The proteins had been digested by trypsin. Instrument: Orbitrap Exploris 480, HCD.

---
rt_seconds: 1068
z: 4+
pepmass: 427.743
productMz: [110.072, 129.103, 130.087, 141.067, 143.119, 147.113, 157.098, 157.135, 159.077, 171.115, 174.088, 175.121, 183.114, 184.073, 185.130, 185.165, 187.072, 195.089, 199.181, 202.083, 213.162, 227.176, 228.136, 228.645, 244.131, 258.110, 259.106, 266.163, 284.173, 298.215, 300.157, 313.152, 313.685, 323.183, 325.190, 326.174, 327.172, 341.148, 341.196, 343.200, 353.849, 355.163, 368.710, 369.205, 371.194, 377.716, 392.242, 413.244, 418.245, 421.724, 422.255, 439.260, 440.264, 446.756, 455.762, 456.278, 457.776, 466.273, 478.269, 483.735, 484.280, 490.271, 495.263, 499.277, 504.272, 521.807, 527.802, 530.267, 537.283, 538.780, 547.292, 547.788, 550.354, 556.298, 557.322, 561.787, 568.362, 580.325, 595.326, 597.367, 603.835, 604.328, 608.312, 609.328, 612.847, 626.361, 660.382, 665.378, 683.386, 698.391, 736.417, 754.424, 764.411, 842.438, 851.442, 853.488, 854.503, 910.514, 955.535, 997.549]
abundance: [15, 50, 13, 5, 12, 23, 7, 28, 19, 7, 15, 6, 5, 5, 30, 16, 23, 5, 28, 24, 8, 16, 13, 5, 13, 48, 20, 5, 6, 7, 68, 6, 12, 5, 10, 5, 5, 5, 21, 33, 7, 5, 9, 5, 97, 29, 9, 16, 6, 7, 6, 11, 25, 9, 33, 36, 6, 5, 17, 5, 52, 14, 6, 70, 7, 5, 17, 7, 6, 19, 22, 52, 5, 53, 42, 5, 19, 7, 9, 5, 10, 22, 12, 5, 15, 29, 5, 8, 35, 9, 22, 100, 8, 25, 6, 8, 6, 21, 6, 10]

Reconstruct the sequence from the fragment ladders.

The precursor sits at m/z 427.743 with charge 4+, so the neutral mass is 1706.943 Da.

From a start of water plus a proton (19.018), the y ions read from the C-terminal end:
y1 147.113: +128.095 = K
y2 284.173: +137.060 = H
y3 341.196: +57.023 = G
y4 440.264: +99.068 = V
y5 568.362: +128.098 = K
y6 683.386: +115.024 = D
y7 754.424: +71.038 = A
y8 853.488: +99.064 = V
y9 910.514: +57.026 = G
y10 997.549: +87.035 = S
What is left from the last y ion to MH+: 710.40 = a gap that this step does not resolve

b ions: N-terminus first, starting mass one proton (1.007):
b2 185.130: +184.123 = maybe A + L/I; order not shown
b3 300.157: +115.027 = D
b4 371.194: +71.037 = A
b5 484.280: +113.086 = L/I
b6 597.367: +113.087 = L/I

From b 597.367, y 997.549 and the neutral mass: 114.04 = N

These singly charged ions give only part of the sequence: {184.123}DALLNSGVADKVGHK. L stands for leucine or isoleucine, which have the same mass.

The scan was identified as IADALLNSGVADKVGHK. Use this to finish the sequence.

184.123: IA, 184.121 by calculation
The whole peptide comes to 1706.932 Da, against 1706.943 measured.

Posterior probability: 0.99
Peak assignments:
m/z 147.113: y1
m/z 284.173: y2
m/z 341.196: y3
m/z 440.264: y4
m/z 568.362: y5
m/z 683.386: y6
m/z 754.424: y7
m/z 377.716: y7++
m/z 853.488: y8
m/z 910.514: y9
m/z 455.762: y9++
m/z 997.549: y10
m/z 499.277: y10++
m/z 556.298: y11++
m/z 612.847: y12++
m/z 185.130: b2
m/z 300.157: b3
m/z 371.194: b4
m/z 484.280: b5
m/z 597.367: b6
m/z 129.103: y1-H2O
m/z 130.087: y1-NH3
m/z 266.163: y2-H2O
m/z 323.183: y3-H2O
m/z 422.255: y4-H2O
m/z 665.378: y6-H2O
m/z 736.417: y7-H2O
m/z 368.710: y7-H2O++
m/z 369.205: y7-NH3++
m/z 418.245: y8-H2O++
m/z 446.756: y9-H2O++
m/z 490.271: y10-H2O++
m/z 547.292: y11-H2O++
m/z 547.788: y11-NH3++
m/z 603.835: y12-H2O++
m/z 604.328: y12-NH3++
m/z 660.382: y13-H2O++
m/z 466.273: b5-H2O
m/z 157.135: a2
m/z 343.200: a4
m/z 143.119: int(VA-CO)
m/z 157.098: int(GV)
m/z 159.077: int(AD-CO)
m/z 171.115: int(VA)
m/z 174.088: int(NS-CO)
m/z 184.073: int(NS-H2O)
m/z 187.072: int(AD)
m/z 195.089: int(GH)
m/z 199.181: int(LL-CO)
m/z 202.083: int(NS)
m/z 227.176: int(LL)
m/z 228.136: int(LN)
m/z 244.131: int(DK)
m/z 258.110: int(ADA)
m/z 259.106: int(NSG)
m/z 298.215: int(ALL)
m/z 413.244: int(DALL)
m/z 110.072: immonium H